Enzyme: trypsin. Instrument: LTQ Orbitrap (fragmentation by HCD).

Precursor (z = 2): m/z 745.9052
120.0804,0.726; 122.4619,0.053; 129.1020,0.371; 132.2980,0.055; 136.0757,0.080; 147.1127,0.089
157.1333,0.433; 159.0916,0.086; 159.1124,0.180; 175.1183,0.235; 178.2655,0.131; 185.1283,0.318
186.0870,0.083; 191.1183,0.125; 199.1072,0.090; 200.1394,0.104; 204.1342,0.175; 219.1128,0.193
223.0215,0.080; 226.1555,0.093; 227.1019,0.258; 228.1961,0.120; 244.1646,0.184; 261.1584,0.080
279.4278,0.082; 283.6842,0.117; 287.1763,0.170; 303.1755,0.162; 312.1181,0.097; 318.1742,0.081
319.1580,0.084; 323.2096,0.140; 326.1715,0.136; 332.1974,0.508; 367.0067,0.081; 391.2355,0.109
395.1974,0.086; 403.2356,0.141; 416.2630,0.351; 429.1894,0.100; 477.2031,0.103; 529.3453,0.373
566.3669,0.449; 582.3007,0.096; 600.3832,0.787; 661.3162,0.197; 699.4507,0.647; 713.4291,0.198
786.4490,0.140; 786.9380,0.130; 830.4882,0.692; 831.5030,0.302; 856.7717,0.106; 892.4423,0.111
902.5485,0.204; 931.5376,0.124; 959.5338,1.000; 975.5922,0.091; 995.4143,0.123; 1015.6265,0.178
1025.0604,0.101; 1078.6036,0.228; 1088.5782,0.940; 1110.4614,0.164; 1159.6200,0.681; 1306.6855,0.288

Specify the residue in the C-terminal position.
Arginine, i.e. R.

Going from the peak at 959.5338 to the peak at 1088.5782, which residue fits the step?
The step is 129.0444; glutamate (E) has residue mass 129.0426 and matches it.

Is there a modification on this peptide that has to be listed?
Modifications to report: none.

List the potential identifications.
ALFAEEMVALLQR (very strong)

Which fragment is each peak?
immonium F	120.0804
a2+	157.1333
y1+	175.1183
b2+	185.1283
int. FA-CO	191.1183
int. FA	219.1128
int. LF	261.1584
y2+	303.1755
b3+	332.1974
b4+	403.2356
y3+	416.2630
y4+	529.3453
y5+	600.3832
b6+	661.3162
y6+	699.4507
y7+	830.4882
y8+	959.5338
y9+	1088.5782
y10+	1159.6200
y11+	1306.6855

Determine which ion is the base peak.
The signal at m/z 959.5338 corresponds to y8+, namely the last 8 residues (EMVALLQR), charge 1+.